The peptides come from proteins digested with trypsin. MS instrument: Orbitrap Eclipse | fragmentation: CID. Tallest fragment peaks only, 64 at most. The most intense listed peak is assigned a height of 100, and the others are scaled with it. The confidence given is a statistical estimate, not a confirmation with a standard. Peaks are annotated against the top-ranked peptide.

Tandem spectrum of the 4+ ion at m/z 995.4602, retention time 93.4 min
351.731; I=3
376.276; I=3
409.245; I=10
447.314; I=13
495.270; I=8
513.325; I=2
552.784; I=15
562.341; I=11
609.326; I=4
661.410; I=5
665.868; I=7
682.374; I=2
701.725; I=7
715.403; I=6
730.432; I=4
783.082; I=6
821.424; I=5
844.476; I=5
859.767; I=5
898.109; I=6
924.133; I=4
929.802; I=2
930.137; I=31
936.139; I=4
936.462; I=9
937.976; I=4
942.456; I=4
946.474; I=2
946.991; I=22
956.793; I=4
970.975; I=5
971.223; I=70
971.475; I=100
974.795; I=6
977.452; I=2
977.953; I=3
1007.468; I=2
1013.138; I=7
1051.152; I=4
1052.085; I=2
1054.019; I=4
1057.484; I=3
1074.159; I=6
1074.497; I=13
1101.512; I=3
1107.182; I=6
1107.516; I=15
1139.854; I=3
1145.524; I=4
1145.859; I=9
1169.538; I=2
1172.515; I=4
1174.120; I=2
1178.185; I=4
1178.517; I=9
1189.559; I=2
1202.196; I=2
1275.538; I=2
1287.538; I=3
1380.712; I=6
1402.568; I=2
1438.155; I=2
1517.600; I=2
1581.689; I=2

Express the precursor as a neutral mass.
By the relation M = (m/z − 1.00728) × 4, M is 3977.812 Da.

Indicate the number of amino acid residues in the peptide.
27 amino acid residues.

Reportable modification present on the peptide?
Yes. On the peptide: a TMT 6/10/11-plex tag on the N-terminus, a TMT 6/10/11-plex tag on K1, a TMT 6/10/11-plex tag on K11, phosphorylation on S23 and a TMT 6/10/11-plex tag on K27.

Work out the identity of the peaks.
  552.78 b6(2+)
  447.31 y2
  562.34 y3
  409.25 b3(2+)
  1178.52 b25(3+) iso1
  495.27 b5(2+)
  665.87 b8(2+)
  1013.14 b21(3+)
  701.73 b13(3+)
  783.08 b15(3+)
  898.11 b18(3+)
  974.80 b20(3+)
  715.40 b9(2+)
  661.41 y4
  844.48 y6-H3PO4
  859.77 b17(3+)
  821.42 b16(3+)
  970.98 prec-H3PO4(4+)
  1172.52 y8
  730.43 y5-H3PO4
  609.33 b7(2+)
  942.46 y6
  1051.15 b22(3+)
  1178.19 b25(3+)
  376.28 y1
  1057.48 y7
  351.73 b2(2+)
  1287.54 y9
  1052.09 b13(2+)
  1438.16 y21(2+)
  1402.57 y10
  1275.54 y18(2+)
  1517.60 y11
  1174.12 b15(2+)
  1189.56 y9-H3PO4
  1581.69 y24(2+)

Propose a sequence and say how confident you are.
[TMT6plex]-K[TMT6plex]DDGDDILVSK[TMT6plex]NDEDDDDDDDNS[Phospho]VDAK[TMT6plex] - almost certain, 99%

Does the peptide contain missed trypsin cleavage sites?
The enzyme failed to cut after K1 and K11, giving a count of 2.

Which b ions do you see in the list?
b2, b3, b5, b6, b7, b8, b9, b13, b15, b16, b17, b18, b20, b21, b22 and b25.

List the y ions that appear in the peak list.
y1, y2, y3, y4, y6, y7, y8, y9, y10, y11, y18, y21 and y24.

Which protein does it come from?
SNF2 helicase, putative (PF3D7_0624600, C6KT82), residues 1305 to 1331.